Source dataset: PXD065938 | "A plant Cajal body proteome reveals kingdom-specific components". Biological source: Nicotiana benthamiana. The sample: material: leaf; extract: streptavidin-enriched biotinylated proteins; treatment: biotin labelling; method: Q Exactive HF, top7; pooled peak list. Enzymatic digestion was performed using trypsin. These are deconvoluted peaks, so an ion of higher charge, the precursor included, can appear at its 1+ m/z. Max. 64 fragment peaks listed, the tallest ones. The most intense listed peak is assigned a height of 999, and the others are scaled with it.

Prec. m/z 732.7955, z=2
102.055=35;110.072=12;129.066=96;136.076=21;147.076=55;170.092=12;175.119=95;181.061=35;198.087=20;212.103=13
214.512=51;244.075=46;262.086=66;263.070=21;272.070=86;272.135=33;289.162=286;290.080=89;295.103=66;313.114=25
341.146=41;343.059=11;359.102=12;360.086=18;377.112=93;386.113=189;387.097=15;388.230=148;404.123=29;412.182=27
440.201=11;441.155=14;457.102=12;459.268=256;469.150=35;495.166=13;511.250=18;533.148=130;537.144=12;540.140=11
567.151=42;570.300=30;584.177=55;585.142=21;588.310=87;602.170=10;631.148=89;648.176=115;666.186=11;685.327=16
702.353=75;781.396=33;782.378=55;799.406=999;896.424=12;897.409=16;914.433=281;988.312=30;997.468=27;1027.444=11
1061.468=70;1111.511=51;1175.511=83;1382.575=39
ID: EC[Carbamidomethyl]NM[Oxidation]DPNEAVNR (confidence 99%)
Mods: carbamidomethylation on C2 and oxidation on M4
Calculated mass: 1463.5769 Da
Precursor mass error: -0.3 ppm
Bond coverage: 10 of 11
Observed mass: 1463.576 Da
Ions assigned:
- 175.119: y1 +R
- 289.162: y2 +N
- 388.230: y3 +V
- 459.268: y4 +A
- 588.310: y5 +E
- 702.353: y6 +N
- 799.406: y7 +P
- 914.433: y8 +D
- 1061.468: y9 +M[Oxidation]
- 1175.511: y10 +N
- 290.080: b2 +EC[Carbamidomethyl]
- 404.123: b3 +N
- 666.186: b5 +M[Oxidation]D
- 272.135: y2-17
- 570.300: y5-18
- 685.327: y6-17
- 781.396: y7-18
- 782.378: y7-17
- 896.424: y8-18
- 897.409: y8-17
- 997.468: y9-64
- 1111.511: y10-64
- 272.070: b2-18
- 386.113: b3-18
- 387.097: b3-17
- 533.148: b4-18
- 648.176: b5-18
- 988.312: b8-18
- 102.055: a1
- 262.086: a2
- 212.103: internal PN
- 263.070: internal M[Oxidation]D
- 341.146: internal PNE
- 377.112: internal NM[Oxidation]D
- 412.182: internal PNEA
- 511.250: internal PNEAV
- 537.144: internal C[Carbamidomethyl]NM[Oxidation]D